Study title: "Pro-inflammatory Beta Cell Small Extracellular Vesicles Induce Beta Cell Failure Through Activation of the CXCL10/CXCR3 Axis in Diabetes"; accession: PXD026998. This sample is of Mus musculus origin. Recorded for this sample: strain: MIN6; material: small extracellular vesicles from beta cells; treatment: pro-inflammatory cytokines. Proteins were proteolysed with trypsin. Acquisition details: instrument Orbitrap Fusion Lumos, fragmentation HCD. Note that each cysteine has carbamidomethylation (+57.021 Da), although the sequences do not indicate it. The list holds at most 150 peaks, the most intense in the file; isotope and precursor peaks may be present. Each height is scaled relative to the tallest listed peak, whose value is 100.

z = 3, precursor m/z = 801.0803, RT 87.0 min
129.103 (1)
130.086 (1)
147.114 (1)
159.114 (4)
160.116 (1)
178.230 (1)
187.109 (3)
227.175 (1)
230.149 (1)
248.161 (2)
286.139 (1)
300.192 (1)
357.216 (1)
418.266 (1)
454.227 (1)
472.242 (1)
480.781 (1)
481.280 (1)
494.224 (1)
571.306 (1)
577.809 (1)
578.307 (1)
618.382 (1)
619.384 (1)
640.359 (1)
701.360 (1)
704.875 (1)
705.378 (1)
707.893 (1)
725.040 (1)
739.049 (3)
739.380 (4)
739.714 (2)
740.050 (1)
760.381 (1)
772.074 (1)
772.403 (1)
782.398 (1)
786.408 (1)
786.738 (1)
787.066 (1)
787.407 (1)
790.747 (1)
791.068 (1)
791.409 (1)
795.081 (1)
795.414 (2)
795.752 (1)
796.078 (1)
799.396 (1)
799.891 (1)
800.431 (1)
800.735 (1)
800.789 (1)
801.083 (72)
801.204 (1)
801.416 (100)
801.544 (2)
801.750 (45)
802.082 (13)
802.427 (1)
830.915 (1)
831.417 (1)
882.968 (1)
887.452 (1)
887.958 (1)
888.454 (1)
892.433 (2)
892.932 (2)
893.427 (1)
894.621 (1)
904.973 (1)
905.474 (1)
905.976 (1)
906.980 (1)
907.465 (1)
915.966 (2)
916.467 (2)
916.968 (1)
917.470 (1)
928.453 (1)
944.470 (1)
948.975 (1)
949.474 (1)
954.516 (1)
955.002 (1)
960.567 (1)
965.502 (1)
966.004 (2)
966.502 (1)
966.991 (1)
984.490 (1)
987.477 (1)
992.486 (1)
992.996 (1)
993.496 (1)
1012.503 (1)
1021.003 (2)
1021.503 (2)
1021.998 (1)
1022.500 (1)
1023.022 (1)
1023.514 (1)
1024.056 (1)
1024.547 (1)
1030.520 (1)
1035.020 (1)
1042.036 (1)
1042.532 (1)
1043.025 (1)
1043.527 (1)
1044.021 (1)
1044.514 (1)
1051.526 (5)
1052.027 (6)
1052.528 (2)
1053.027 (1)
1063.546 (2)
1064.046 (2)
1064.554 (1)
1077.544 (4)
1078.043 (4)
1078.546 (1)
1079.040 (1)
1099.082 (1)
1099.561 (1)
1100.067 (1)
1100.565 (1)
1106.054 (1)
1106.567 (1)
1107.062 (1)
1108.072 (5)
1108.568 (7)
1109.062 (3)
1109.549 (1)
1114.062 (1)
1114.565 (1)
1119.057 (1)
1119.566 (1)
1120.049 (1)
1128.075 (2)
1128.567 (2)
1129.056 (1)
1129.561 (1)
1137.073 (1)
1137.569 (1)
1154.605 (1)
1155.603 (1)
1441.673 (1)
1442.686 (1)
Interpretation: SVLGDVGITEVFSDRADLSGITK with a sodium ion in place of a proton (+21.982 Da) (unlocalised)
Confidence in the match: probable, 90%
Also possible: none
Source protein: Alpha-1-antiproteinase (SERPINA1, P34955) | Location: 323-345
Labelled peaks:
129.103: y(1)-H2O
130.086: y(1)-NH3
147.114: y(1)
159.114: a(2)
160.116: a(2) 13C
187.109: b(2)
230.149: y(2)-H2O
248.161: y(2)
286.139: LGD internal
300.192: b(3)
357.216: b(4)
418.266: y(4)
454.227: b(5)-H2O
472.242: b(5)
480.781: y(9)++
481.280: y(9)++ 13C
571.306: b(6)
618.382: y(6)
619.384: y(6) 13C
704.875: y(13)++
705.378: y(13)++ 13C
739.049: y(21)+++
739.380: y(21)+++ 13C
739.714: y(21)+++ 13C2
740.050: y(21)+++ 13C3
772.074: y(22)+++
772.403: y(22)+++ 13C
795.081: precursor-H2O+++
795.414: precursor-NH3+++
795.752: precursor-NH3+++ 13C
799.396: b(15)++
799.891: b(15)++ 13C
801.083: precursor+++
801.416: precursor+++ 13C
801.750: precursor+++ 13C2
802.082: precursor+++ 13C3
830.915: y(15)++
831.417: y(15)++ 13C
887.452: y(16)++
887.958: y(16)++ 13C
888.454: y(16)++ 13C2
892.433: b(17)++
892.932: b(17)++ 13C
893.427: b(17)++ 13C2
906.980: y(17)-H2O++
907.465: y(17)-NH3++
915.966: y(17)++
916.467: y(17)++ 13C
916.968: y(17)++ 13C2
917.470: y(17)++ 13C3
948.975: b(18)++
949.474: b(18)++ 13C
960.567: y(9)
965.502: y(18)++
966.004: y(18)++ 13C
966.502: y(18)++ 13C2
992.486: b(19)++
992.996: b(19)++ 13C
993.496: b(10)
1012.503: b(20)-NH3++
1021.003: b(20)++
1021.503: b(20)++ 13C
1021.998: b(20)++ 13C2
1022.500: b(20)++ 13C3
1023.022: y(19)++
1042.532: y(20)-H2O++
1043.025: y(20)-H2O++ 13C
1043.527: y(20)-H2O++ 13C2
1044.021: y(20)-H2O++ 13C3
1051.526: y(20)++
1052.027: y(20)++ 13C
1052.528: y(20)++ 13C2
1053.027: y(20)++ 13C3
1077.544: b(21)++
1078.043: b(21)++ 13C
1078.546: b(21)++ 13C2
1079.040: b(21)++ 13C3
1099.082: y(21)-H2O++
1099.561: y(21)-NH3++
1100.067: y(21)-NH3++ 13C
1100.565: y(21)-NH3++ 13C2
1108.072: y(21)++
1108.568: y(21)++ 13C
1109.062: y(21)++ 13C2
1119.057: b(22)-H2O++
1119.566: b(22)-H2O++ 13C
1128.075: b(22)++
1128.567: b(22)++ 13C
1441.673: b(14)
1442.686: b(14) 13C